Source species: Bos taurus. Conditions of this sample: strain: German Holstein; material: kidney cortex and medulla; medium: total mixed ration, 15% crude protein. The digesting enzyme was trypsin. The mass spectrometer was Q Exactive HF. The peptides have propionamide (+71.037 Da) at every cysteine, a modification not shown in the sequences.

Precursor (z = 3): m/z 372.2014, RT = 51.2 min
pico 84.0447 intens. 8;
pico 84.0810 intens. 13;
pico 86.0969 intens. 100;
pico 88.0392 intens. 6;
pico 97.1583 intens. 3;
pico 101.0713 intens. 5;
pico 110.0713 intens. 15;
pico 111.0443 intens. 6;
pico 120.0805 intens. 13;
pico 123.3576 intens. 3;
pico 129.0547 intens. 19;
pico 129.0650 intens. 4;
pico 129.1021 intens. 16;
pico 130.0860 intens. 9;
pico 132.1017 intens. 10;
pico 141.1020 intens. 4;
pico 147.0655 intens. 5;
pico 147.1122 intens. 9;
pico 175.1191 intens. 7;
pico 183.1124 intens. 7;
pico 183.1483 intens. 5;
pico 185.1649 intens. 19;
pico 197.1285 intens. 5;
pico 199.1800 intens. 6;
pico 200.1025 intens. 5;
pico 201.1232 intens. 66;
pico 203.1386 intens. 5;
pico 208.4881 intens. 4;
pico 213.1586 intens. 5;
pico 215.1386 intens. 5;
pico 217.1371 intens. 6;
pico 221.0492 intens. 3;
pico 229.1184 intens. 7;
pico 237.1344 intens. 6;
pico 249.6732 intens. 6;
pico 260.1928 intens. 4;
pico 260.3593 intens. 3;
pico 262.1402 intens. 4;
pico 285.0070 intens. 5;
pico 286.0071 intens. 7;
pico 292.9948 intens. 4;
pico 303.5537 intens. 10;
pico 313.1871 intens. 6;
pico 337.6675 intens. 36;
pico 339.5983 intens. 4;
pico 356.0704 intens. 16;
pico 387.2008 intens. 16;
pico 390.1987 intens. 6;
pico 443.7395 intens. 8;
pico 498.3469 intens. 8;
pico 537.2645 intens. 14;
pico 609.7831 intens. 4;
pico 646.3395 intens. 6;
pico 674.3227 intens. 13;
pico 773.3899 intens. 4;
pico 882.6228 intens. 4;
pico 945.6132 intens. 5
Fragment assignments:
m/z 147.11: y1 +K
m/z 262.14: y2 +D
m/z 390.20: y3 +Q
m/z 537.26: y4 +F
m/z 674.32: y5 +H
m/z 337.67: y5(2+)
m/z 773.39: y6 +V
m/z 387.20: y6(2+)
m/z 443.74: y7(2+) +I
m/z 229.12: b2 +DL
m/z 129.10: y1-H2O
m/z 130.09: y1-NH3
m/z 88.04: a1
m/z 201.12: a2
m/z 185.16: int. IV-CO
m/z 213.16: int. IV
m/z 237.13: int. VH
m/z 84.04: Q-NH3 immonium
m/z 84.08: K-NH3 immonium
m/z 86.10: L/I immonium
m/z 101.07: Q immonium
m/z 110.07: H immonium
m/z 120.08: F immonium
Candidate: DLIVHFQDK - near certain
Modified residues: none
Molecular formula: C51H79N13O15
Precursor error: +0.5 ppm
Source protein: Vacuolar protein sorting-associated protein 8 homolog (VPS8, A0A3Q1MA47)
Location: 625-633
Precursor neutral mass: 1113.582 Da